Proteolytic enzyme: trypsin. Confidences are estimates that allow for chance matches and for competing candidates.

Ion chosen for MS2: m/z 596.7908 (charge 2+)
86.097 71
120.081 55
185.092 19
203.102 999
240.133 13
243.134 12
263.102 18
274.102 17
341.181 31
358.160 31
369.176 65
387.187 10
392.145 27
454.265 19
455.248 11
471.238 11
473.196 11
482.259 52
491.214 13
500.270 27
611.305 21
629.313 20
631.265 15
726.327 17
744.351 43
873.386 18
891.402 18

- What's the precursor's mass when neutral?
  1191.567 Da. Working: subtract the proton mass 1.00728 from the m/z, then multiply by 2.

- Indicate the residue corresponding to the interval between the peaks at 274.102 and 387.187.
  The two peaks differ by 113.085; this matches leucine or isoleucine (L/I), residue mass 113.084.

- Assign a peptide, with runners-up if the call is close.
  EGSLLEDFVPS - confident, 99%

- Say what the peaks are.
  imm(L/I) 86.097 | imm(F) 120.081 | y2-H2O 185.092 | y2 203.102 | internal LE 243.134 | internal DF 263.102 | b3 274.102 | internal LED 358.160 | b4-H2O 369.176 | b4 387.187 | internal EDF 392.145 | b5-H2O 482.259 | internal EDFV 491.214 | b5 500.270 | b6-H2O 611.305 | b6 629.313 | b7-H2O 726.327 | b8 891.402